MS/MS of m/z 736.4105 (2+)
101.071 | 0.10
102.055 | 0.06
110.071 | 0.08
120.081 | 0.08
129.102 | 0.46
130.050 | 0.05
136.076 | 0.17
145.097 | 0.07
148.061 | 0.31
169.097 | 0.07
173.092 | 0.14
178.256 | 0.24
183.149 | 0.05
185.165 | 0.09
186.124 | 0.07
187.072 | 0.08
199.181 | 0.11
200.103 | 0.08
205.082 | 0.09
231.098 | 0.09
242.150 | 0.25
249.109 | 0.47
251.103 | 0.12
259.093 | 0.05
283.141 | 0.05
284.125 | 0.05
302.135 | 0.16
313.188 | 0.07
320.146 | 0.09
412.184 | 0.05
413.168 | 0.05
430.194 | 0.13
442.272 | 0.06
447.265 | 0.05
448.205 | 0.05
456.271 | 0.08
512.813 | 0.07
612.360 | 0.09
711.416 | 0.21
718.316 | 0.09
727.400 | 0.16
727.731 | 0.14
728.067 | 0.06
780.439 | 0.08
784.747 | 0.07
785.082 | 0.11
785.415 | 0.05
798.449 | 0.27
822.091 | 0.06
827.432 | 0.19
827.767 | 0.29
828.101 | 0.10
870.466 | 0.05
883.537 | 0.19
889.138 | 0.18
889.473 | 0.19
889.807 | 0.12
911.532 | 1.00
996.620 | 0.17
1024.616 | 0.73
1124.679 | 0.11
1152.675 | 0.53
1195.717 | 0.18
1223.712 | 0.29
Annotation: 148.06 (y1 +E) | 249.11 (y2 +T) | 320.15 (y3 +A) | 448.21 (y4 +Q) | 711.42 (b6) | 798.45 (b7 +S) | 911.53 (b8 +I) | 456.27 (b8^2) | 1024.62 (b9 +L) | 512.81 (b9^2) | 1152.68 (b10 +Q) | 1223.71 (b11 +A) | 612.36 (b11^2) | 130.05 (y1-H2O) | 231.10 (y2-H2O) | 302.14 (y3-H2O) | 430.19 (y4-H2O) | 780.44 (b7-H2O) | 447.27 (b8-H2O^2) | 185.17 (a2) | 883.54 (a8) | 996.62 (a9) | 1124.68 (a10) | 1195.72 (a11) | 727.40 (p-H2O^2) | 145.10 (int AT-CO) | 173.09 (int AT) | 200.10 (int QA) | 242.15 (int LQ) | 313.19 (int LQA) | 101.07 (Imm-Q) | 102.06 (Imm-E)
Assignment: IVRLNDSILQATE
P(correct): 0.99
Modified residues: none
Precursor error: +1.5 ppm
Backbone bonds with an ion: 7 of 12
Protein: Desmoplakin (DSP, P15924)
Location: 1253-1265
Taxon: Homo sapiens
Precursor neutral mass: 1470.806 Da
Residues whose order the peaks leave open: I1-D6

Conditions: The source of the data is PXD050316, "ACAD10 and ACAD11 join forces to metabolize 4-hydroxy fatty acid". Source species: Homo sapiens. Sample conditions: material: cell lysate affinity pull-down; extract: anti-HA pull-down. The enzyme used for digestion was Glu-C. Fragmentation was carried out by HCD, with Orbitrap Fusion Lumos as the instrument.